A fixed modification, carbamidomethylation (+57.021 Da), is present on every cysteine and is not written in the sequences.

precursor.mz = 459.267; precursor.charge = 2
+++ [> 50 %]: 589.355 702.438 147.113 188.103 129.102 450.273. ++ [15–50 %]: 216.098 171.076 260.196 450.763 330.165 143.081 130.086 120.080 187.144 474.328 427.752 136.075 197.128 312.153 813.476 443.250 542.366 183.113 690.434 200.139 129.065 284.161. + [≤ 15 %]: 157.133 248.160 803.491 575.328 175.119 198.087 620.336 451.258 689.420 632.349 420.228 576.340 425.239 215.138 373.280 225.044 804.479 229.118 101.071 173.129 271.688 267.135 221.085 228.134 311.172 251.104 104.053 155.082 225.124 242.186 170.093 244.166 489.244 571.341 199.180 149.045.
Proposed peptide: NTIDTLIK [near certain, 99%]
PTMs: none
Observed mass: 916.519 Da
Ion assignments: 147.113 y1, 260.196 y2, 373.280 y3, 474.328 y4, 589.355 y5, 702.438 y6, 803.491 y7, 216.098 b2, 129.102 y1-H2O, 130.086 y1-NH3, 242.186 y2-H2O, 571.341 y5-H2O, 198.087 b2-H2O, 311.172 b3-H2O, 312.153 b3-NH3, 188.103 a2, 187.144 int(TI-CO), 197.128 int(TI-H2O), 215.138 int(TI), 229.118 int(ID), 330.165 int(TID), 443.250 int(IDTL)

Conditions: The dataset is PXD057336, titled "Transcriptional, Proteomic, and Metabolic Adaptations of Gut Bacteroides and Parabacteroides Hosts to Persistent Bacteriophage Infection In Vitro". The proteins underwent trypsin digestion. These are HCD spectra acquired on Orbitrap Exploris 480.